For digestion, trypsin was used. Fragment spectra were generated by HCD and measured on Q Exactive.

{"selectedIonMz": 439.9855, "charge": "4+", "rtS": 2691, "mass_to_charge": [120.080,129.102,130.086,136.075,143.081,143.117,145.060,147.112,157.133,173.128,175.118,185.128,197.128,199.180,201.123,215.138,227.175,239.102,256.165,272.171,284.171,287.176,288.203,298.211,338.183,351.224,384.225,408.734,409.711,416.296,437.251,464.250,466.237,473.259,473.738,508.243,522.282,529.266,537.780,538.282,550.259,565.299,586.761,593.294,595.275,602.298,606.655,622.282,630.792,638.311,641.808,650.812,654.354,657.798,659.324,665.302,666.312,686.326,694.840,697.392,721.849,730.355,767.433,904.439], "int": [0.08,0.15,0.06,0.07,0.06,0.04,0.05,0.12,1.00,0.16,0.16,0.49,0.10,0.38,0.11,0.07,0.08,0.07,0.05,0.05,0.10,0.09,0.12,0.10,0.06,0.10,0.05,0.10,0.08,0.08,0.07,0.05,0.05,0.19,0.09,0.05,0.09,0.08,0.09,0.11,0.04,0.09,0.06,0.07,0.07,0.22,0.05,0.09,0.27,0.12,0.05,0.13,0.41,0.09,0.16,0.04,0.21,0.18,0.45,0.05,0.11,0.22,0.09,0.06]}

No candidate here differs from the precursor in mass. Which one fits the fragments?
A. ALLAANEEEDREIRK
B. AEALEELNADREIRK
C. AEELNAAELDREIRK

It's A: ALLAANEEEDREIRK. How many b and y ions match? 12 for A, 4 for B and 4 for C.

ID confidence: 99%
Labelled peaks: 129.10: y(1)-H2O, 130.09: y(1)-NH3, 143.08: internal AA, 147.11: y(1), 157.13: a(2), 185.13: b(2), 199.18: internal LL-CO, 227.18: internal LL, 256.17: internal LAA, 298.21: b(3), 351.22: y(5) 2+, 408.73: y(6) 2+, 416.30: y(3), 464.25: y(7)-H2O 2+, 473.26: y(7) 2+, 529.27: y(8)-NH3 2+, 537.78: y(8) 2+, 538.28: y(8) 2+ isotope, 593.29: y(9)-H2O 2+, 602.30: y(9) 2+, 650.81: y(10)-NH3 2+, 659.32: y(10) 2+, 686.33: y(11)-NH3 2+, 694.84: y(11) 2+, 721.85: y(12)-NH3 2+, 730.36: y(12) 2+